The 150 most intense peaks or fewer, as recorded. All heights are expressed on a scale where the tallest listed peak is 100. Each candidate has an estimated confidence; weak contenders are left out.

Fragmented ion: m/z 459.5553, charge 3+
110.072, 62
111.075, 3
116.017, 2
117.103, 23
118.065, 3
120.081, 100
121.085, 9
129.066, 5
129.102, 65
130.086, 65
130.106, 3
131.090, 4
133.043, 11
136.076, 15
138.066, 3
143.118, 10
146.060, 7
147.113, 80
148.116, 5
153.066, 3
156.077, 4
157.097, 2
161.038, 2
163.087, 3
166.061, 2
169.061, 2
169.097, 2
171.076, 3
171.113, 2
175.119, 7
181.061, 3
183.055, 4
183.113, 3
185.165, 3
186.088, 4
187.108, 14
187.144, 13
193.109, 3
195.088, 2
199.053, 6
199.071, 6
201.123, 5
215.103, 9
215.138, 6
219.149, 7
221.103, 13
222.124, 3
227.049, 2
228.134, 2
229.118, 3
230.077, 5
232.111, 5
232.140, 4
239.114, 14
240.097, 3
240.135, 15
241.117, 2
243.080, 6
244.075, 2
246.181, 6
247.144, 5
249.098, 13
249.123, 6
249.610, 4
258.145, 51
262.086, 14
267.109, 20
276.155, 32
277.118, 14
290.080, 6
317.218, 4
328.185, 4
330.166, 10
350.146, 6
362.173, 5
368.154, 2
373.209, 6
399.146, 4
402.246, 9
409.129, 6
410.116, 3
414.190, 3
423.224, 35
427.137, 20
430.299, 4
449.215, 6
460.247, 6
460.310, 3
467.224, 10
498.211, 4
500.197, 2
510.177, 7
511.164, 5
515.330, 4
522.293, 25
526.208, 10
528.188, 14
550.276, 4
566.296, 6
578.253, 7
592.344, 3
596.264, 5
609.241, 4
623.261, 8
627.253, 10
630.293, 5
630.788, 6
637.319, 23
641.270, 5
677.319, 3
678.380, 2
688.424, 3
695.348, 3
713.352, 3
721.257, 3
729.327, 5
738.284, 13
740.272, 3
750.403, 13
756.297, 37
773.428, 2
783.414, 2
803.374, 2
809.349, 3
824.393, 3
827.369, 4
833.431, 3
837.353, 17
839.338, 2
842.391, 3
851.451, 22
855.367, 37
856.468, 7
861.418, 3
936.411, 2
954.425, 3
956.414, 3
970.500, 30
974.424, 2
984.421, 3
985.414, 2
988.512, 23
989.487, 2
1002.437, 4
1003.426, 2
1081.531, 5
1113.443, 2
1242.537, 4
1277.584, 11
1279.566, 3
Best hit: VC[+57.0215]EHTIDVFEK
Confidence in the match: almost certain, 99%
Mass error: -0.1 ppm; Share of listed intensity explained: 70%; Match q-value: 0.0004; From protein: DNA-directed RNA polymerases I and III subunit RPAC2 (LOC118263600, A0A2H1WSH2); Taxon: Spodoptera frugiperda; Precursor neutral mass: 1375.644 Da
Marked peaks: y1 147.113; y2 276.155; y3 423.224; y4 522.293; y5 637.319; y6 750.403; y7 851.451; y8 988.512; y10 1277.584; b4 526.208; b5 627.253; b7 855.367; y1-H2O 129.102; y1-NH3 130.086; y2-H2O 258.145; y8-H2O 970.500; y9-H2O²⁺ 550.276; y10-H2O²⁺ 630.293; y10-NH3²⁺ 630.788; b5-H2O 609.241; b7-H2O 837.353; a2 232.111; a4 498.211; a7 827.369; int(DV-CO) 187.108; int(TI-CO) 187.144; int(ID-CO) 201.123; int(DV) 215.103; int(TI) 215.138; int(VF-CO) 219.149; int(HT-H2O) 221.103; int(ID) 229.118; int(HT) 239.114; int(VF) 247.144; int(EH-H2O) 249.098; int(FE-CO) 249.123; int(C[+57.0215]E-CO) 262.086; int(EH) 267.109; int(FE) 277.118; int(C[+57.0215]E) 290.080; int(IDV) 328.185; int(TID) 330.166; int(EHT-H2O) 350.146; int(DVF) 362.173; int(EHT) 368.154; int(C[+57.0215]EH-H2O) 409.129; int(C[+57.0215]EH) 427.137; int(HTID) 467.224; int(C[+57.0215]EHT) 528.188; Imm-H 110.072; Imm-F 120.081; Imm-C(cam) 133.043; Imm-H+i 111.075; Imm-F+i 121.085; y1-H2O+i 130.106; y1-NH3+i 131.090; y1+i 148.116

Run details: The study's record names Spodoptera frugiperda and Trichoplusia ni. Sample conditions: strain: Sf21; material: cells; extract: tryptic peptides, high pH reversed-phase prefractionated; method: MaxQuant Andromeda peak list, HCD FTMS. The proteins underwent trypsin digestion. Peaks come from MaxQuant's processed lists, in which most multiply charged fragments are given as 1+.